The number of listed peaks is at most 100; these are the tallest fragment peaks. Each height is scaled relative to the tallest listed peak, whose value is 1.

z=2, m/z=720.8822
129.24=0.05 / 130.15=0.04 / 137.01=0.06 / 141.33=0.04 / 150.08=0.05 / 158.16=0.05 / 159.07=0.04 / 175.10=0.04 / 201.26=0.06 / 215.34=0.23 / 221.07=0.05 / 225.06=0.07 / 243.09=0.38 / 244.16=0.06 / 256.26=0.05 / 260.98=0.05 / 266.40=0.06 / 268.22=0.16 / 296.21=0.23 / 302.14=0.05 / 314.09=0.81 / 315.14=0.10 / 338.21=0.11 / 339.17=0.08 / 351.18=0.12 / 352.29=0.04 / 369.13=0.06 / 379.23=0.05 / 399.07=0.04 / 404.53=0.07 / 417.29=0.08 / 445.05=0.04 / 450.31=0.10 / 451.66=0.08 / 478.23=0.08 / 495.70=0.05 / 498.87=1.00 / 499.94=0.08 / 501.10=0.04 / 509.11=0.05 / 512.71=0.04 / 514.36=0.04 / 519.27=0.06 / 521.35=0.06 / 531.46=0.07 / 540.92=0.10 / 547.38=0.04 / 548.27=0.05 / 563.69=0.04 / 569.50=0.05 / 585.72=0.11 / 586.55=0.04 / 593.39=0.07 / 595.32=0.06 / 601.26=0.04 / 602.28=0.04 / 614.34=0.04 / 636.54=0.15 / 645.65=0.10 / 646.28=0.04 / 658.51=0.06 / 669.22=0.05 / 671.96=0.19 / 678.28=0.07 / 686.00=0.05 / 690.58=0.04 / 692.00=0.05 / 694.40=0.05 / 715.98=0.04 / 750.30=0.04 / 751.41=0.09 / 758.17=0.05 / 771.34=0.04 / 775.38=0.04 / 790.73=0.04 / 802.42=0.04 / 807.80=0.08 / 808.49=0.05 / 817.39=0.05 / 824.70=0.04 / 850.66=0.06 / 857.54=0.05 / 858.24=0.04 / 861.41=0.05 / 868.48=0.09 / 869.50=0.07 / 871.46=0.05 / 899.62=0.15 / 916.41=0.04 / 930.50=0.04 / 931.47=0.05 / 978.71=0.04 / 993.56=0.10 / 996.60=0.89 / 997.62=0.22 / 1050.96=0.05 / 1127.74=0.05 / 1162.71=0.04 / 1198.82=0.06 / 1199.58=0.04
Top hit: ELAMPPALVDWAK [0.99]
Elemental formula: C67H105N15O18S
Theoretical neutral mass: 1439.7483 Da
Mass error: +1.1 ppm
Matched intensity: 46%
Cleavages seen: 6 of 12
Precursor neutral mass: 1439.750 Da
Stretches of unproven order: E1-L2, A7-V9, D10-K13
Interpreted peaks: y9++ 498.87; y9+ 996.60; b3+ 314.09; b2+ 243.09; a2+ 215.34; b3-H2O+ 296.21; y9+ isotope 997.62; y8+ 899.62; y8++ 450.31; a4+ 417.29; b2-H2O+ 225.06; y4+ 519.27; y10+ 1127.74; a5+ 514.36; y7+ 802.42; y5-NH3+ 601.26

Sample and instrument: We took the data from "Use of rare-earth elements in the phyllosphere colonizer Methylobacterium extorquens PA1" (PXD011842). Sample: Methylorubrum extorquens PA1. Sample details: strain: PA1; material: bacterial cells. Proteins were cut into peptides with trypsin. The mass spectrometer used was Orbitrap Fusion, with HCD as the fragmentation method. Fragment masses are of low resolution, good to about 0.5 m/z.